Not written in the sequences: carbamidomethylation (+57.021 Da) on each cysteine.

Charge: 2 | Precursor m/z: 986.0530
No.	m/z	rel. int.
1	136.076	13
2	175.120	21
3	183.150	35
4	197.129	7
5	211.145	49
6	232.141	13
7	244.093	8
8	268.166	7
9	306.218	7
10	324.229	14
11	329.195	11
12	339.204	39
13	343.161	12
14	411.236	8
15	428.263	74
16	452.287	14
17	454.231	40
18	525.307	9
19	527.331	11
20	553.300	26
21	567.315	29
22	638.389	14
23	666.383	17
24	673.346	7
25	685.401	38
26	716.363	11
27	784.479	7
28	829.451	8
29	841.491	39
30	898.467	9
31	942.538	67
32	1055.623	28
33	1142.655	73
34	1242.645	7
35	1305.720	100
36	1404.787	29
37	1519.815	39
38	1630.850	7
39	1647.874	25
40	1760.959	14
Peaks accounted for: 175.120 [y1+], 232.141 [y2+], 428.263 [y4+], 527.331 [y5+], 685.401 [y7+], 841.491 [y9+], 942.538 [y10+], 1055.623 [y11+], 1142.655 [y12+], 1305.720 [y13+], 1404.787 [y14+], 1519.815 [y15+], 1647.874 [y16+], 1760.959 [y17+], 211.145 [b2+], 324.229 [b3+], 452.287 [b4+], 567.315 [b5+], 666.383 [b6+], 829.451 [b7+], 411.236 [y4-NH3+], 1630.850 [y16-NH3+], 306.218 [b3-H2O+], 898.467 [b8-H2O+], 183.150 [a2+], 638.389 [a6+], 197.129 [internal VP], 244.093 [internal QD], 339.204 [internal PIQ], 343.161 [internal QDV], 454.231 [internal PIQD], 553.300 [internal PIQDV], 716.363 [internal PIQDVY], 136.076 [imm. Y]
Rank 1: LPIQDVYSITGVGTVPVGR
Confidence: firm
Could also be: -
PTMs: none
Formula: C89H147N23O27
Theoretical neutral mass: 1970.0837 Da
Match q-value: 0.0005
Protein's organism: Methanococcus maripaludis
Observed mass: 1970.091 Da
Residues the ladder does not order: L1-P2, G11-V12, G13-T14, P16-V17

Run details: The sample was obtained from Methanococcus maripaludis. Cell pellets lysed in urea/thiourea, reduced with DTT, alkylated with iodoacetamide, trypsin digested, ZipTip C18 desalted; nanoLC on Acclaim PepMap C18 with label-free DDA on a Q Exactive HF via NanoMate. Conditions of this sample: strain: JJ (DSM 2067); genome: CP026606; material: cells; medium: McSe medium. The digesting enzyme was trypsin. Fragmentation | HCD.